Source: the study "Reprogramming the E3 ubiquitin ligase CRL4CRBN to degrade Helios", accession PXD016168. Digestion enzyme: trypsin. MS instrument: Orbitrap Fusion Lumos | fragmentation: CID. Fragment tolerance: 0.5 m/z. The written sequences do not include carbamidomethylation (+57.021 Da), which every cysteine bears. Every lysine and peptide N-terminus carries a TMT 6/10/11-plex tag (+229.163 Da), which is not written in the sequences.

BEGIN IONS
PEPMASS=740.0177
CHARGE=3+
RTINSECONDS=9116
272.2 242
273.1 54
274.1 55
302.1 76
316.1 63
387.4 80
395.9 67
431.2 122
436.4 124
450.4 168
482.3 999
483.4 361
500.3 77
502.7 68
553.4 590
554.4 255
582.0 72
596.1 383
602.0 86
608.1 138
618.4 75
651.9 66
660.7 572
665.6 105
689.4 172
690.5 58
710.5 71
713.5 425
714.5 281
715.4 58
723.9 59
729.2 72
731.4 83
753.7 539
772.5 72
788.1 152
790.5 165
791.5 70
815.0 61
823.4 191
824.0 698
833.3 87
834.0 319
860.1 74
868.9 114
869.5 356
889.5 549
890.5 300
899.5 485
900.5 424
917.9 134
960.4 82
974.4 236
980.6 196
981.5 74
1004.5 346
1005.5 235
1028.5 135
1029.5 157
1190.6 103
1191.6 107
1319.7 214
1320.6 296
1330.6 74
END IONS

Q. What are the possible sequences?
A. CNNATVDWEWCAPLPR
Probability correct: 99%

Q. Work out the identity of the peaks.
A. 272.2 = y2 | 482.3 = y4 | 553.4 = y5 | 713.5 = y6 | 899.5 = y7 | 450.4 = y7^2+ | 1028.5 = y8 | 608.1 = y9^2+ | 665.6 = y10^2+ | 618.4 = b3 | 689.4 = b4 | 790.5 = b5 | 395.9 = b5^2+ | 889.5 = b6 | 1004.5 = b7 | 1190.6 = b8 | 596.1 = b8^2+ | 1319.7 = b9 | 660.7 = b9^2+ | 753.7 = b10^2+ | 833.3 = b11^2+ | 868.9 = b12^2+ | 917.9 = b13^2+ | 974.4 = b14^2+ | 772.5 = b5-H2O | 860.1 = b12-H2O^2+ | 483.4 = y4 isotope | 554.4 = y5 isotope | 690.5 = b4 isotope | 791.5 = b5 isotope | 890.5 = b6 isotope | 1005.5 = b7 isotope

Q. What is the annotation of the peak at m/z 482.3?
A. m/z 482.3 corresponds to y4, i.e. the last 4 residues (PLPR), charge 1+.

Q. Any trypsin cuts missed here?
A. None.